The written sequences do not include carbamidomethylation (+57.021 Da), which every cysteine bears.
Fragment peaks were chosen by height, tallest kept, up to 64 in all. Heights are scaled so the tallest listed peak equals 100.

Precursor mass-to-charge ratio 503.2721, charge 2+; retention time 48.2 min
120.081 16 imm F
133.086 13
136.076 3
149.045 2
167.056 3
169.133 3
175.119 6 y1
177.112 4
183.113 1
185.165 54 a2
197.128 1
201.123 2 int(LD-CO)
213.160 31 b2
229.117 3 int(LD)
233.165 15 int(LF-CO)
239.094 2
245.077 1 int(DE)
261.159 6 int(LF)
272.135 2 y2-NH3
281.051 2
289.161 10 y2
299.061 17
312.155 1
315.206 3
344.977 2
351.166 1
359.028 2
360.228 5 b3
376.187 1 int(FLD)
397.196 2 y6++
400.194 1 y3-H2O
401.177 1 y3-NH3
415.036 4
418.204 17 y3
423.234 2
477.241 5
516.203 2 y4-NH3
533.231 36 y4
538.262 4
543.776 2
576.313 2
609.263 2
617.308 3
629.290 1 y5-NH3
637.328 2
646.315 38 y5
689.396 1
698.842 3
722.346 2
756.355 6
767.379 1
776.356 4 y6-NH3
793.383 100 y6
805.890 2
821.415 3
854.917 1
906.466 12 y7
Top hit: VLFLDENR [99%]
Calculated mass: 1004.5291 Da | Precursor error: +0.5 ppm | Taxon: Homo sapiens

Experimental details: The biological source of the sample is Homo sapiens. Fragmentation by HCD.